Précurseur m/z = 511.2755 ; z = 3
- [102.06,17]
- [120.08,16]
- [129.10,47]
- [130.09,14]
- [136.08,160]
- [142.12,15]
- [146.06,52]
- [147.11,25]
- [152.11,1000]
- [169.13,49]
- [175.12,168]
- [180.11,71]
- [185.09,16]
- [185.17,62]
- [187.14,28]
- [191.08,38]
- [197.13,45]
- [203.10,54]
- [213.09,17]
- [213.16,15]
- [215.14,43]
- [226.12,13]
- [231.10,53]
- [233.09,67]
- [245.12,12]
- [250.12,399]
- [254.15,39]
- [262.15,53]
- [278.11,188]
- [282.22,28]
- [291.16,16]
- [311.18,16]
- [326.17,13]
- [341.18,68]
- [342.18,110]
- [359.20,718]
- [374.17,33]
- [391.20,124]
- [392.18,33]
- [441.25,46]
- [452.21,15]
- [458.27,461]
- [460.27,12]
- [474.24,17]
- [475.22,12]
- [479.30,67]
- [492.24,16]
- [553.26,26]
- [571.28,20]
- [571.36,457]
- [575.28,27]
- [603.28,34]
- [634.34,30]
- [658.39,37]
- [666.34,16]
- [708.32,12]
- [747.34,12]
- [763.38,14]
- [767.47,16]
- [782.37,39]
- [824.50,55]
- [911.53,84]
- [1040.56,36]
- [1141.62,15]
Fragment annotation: 359.20 y3 | 458.27 y4 | 571.36 y5 | 250.12 a2 | 278.11 b2 | 175.12 y1 | 136.08 imm(Y) | 391.20 b3 | 342.18 y3-NH3 | 911.53 y8 | 180.11 y3^2 | 341.18 int. SGK[+68.0262] | 185.17 int. IV-CO | 824.50 y7 | 203.10 int. TE-CO | 262.15 y2 | 231.10 int. TE | 169.13 int. VP-CO | 441.25 y4-NH3 | 197.13 int. VP | 215.14 int. IT | 254.15 int. GK[+68.0262] | 1040.56 y9 | 603.28 b5-H2O | 374.17 b3-NH3 | 187.14 int. IT-CO | 474.24 b4-H2O | 102.06 imm(E) | 213.09 int. TE-H2O | 767.47 y6 | 185.09 int. PS | 492.24 b4 | 1141.62 y10 | 213.16 int. IV | 708.32 b6 | 747.34 b7-H2O | 245.12 y2-NH3 | 475.22 b4-NH3
Best hit: NYITESGK[+68.0262]IVPSR [0.99]
Modified residues: crotonylation on K8; Molecular formula: C68H110N18O22; Calculated mass: 1530.8042 Da; Precursor mass error: +0.3 ppm; Intensity explained: 69%; Bond coverage: 11 of 12; Organism: Escherichia coli; Residues whose order the peaks leave open: N1-Y2

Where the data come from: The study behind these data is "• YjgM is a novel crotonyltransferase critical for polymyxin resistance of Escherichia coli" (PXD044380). Material from Escherichia coli was analysed. Sample details: material: whole-cell protein; genotype: wild type; extract: crotonyl-lysine peptide enrichment. Cleaved with trypsin. For these measurements the instrument was Q Exactive and fragmentation was done by HCD.